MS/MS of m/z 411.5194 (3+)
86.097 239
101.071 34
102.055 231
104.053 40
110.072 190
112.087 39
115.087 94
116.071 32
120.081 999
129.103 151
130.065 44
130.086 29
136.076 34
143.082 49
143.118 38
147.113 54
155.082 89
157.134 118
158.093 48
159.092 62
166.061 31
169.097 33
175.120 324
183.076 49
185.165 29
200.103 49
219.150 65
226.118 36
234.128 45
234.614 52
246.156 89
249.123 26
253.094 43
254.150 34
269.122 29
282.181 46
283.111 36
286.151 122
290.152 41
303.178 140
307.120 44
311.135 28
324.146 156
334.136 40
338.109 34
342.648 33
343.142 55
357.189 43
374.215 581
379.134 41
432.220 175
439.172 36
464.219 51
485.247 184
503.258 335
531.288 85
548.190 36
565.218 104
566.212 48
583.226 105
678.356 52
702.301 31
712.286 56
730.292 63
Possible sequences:
1) WHDGSFEAQR [0.99]
PTMs: none
Molecular formula: C54H73N17O17
Calculated mass: 1231.5370 Da
Precursor error: -0.5 ppm
Intensity explained: 63%
Cleavages seen: 7 of 9
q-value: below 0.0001
Source protein: Halogenase (FRAAL0926, Q0RS73)
Residues: 502-511
Species: Frankia alni
Order not shown by the fragments: W1-H2, G4-S5
Fragment annotation:
- 101.071: Imm-Q
- 102.055: Imm-E
- 110.072: Imm-H
- 112.087: Imm-R-NH3
- 120.081: Imm-F
- 158.093: y1-NH3
- 159.092: Imm-W
- 175.120: y1
- 200.103: int(AQ)
- 253.094: int(HD)
- 283.111: b5-H2O++
- 286.151: y2-NH3
- 303.178: y2
- 324.146: b2
- 357.189: y3-NH3
- 374.215: y3
- 439.172: b3
- 485.247: y4-H2O
- 503.258: y4
- 565.218: b5-H2O
- 583.226: b5
- 702.301: a6
- 712.286: b6-H2O
- 730.292: b6

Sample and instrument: Derived from Frankia alni ACN14a. Experimental condition: strain: ACN14a. Enzymatic digestion was performed using trypsin. Run on Q Exactive.